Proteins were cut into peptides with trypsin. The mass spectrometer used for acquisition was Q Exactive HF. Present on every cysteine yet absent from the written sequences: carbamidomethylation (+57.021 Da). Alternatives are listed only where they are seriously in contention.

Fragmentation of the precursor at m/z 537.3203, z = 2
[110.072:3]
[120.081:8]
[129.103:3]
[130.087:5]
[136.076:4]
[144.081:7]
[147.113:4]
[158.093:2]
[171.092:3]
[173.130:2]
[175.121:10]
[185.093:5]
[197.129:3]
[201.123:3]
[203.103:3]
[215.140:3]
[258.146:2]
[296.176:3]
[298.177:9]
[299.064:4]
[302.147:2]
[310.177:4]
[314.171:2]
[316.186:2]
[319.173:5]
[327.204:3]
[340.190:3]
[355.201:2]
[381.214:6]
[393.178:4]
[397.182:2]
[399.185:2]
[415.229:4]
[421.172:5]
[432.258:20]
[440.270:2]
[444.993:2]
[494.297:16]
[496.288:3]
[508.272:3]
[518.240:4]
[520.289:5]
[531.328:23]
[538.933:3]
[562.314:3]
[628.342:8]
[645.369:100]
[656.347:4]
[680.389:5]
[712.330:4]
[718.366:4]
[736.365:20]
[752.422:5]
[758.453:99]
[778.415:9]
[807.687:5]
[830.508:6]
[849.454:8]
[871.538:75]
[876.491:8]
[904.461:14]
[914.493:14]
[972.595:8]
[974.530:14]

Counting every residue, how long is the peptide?
Number of residues: 10.

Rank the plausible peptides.
  TTLLNVLSGR | confident

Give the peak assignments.
y1+ 175.121
y3+ 319.173
y4+ 432.258
y5+ 531.328
y6+ 645.369
y7+ 758.453
y8+ 871.538
b2+ 203.103
b3+ 316.186
y1-NH3+ 158.093
y3-NH3+ 302.147
y4-NH3+ 415.229
y6-NH3+ 628.342
b2-H2O+ 185.093
b3-H2O+ 298.177
internal LS-CO 173.130
internal TL-H2O 197.129
internal LS 201.123
internal TL 215.140
internal LSG 258.146
internal LNV 327.204